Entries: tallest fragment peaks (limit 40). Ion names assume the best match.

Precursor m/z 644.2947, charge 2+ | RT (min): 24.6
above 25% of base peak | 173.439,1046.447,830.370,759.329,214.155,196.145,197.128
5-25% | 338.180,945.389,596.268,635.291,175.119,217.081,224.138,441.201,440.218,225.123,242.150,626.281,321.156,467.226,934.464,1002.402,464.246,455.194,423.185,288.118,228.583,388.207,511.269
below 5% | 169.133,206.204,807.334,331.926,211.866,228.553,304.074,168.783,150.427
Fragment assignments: 175.119 -> y1, 338.180 -> y2, 467.226 -> y3, 596.268 -> y4, 759.329 -> y5, 830.370 -> y6, 945.389 -> y7, 1046.447 -> y8, 242.150 -> b2, 321.156 -> y2-NH3, 224.138 -> b2-H2O, 225.123 -> b2-NH3, 440.218 -> b4-H2O, 441.201 -> b4-NH3, 214.155 -> a2, 635.291 -> prec-H2O++, 217.081 -> internal TD, 288.118 -> internal TDA
Candidate: QLTDAYEEYR
Certainty: firm
Also possible: none in contention
Modifications: none
Theoretical neutral mass: 1286.5779 Da
Matched intensity: 57%
Cleavages seen: 8 of 9
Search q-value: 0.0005
Protein: UTP--glucose-1-phosphate uridylyltransferase (gtaB1, Q180Y5)
Species: Clostridioides difficile
Order not shown by the fragments: Q1-L2

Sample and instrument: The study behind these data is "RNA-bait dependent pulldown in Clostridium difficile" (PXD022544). Sample organism: Clostridioides difficile 630. Sample details: strain: 630; material: cell lysate; extract: RNA-bait pull-down eluate (streptavidin beads). Digested with trypsin. Instrument and fragmentation method: Orbitrap Fusion, HCD.